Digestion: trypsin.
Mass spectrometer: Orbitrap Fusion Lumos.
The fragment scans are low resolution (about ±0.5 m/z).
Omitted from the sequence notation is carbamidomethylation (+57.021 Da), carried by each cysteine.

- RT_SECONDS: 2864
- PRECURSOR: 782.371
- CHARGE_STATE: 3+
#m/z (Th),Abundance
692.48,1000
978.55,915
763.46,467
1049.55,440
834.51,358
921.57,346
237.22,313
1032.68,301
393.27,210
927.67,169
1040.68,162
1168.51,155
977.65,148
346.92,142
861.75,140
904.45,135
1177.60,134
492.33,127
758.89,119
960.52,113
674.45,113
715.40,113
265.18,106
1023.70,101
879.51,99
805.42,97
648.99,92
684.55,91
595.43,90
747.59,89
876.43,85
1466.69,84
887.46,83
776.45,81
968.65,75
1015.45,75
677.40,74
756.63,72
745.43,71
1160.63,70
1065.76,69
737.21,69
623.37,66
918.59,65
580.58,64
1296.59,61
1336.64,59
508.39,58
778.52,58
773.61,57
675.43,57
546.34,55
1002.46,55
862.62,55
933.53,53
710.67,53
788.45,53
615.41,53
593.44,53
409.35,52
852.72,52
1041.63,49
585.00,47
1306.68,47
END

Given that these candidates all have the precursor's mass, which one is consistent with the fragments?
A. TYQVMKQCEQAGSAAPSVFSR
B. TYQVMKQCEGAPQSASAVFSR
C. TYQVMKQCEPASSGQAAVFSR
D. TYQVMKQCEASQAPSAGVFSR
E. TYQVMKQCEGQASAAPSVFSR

The answer is A.

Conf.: confident, 99%
Fragment matches: 237.22 = a2; 265.18 = b2; 346.92 = y6 2+; 393.27 = b3; 409.35 = y3; 492.33 = b4; 508.39 = y4; 585.00 = b9 2+; 595.43 = y5; 623.37 = b5; 648.99 = b10 2+; 674.45 = y6-H2O; 684.55 = b11 2+; 692.48 = y6; 745.43 = y7-H2O; 747.59 = b13-H2O 2+; 756.63 = b13 2+; 763.46 = y7; 776.45 = p-H2O 3+; 834.51 = y8; 861.75 = y16 2+; 879.51 = b7; 904.45 = y9-NH3; 918.59 = y17-H2O 2+; 921.57 = y9; 927.67 = y17 2+; 978.55 = y10; 1049.55 = y11; 1160.63 = y12-NH3; 1168.51 = b9; 1177.60 = y12; 1296.59 = b10; 1306.68 = y13; 1466.69 = y14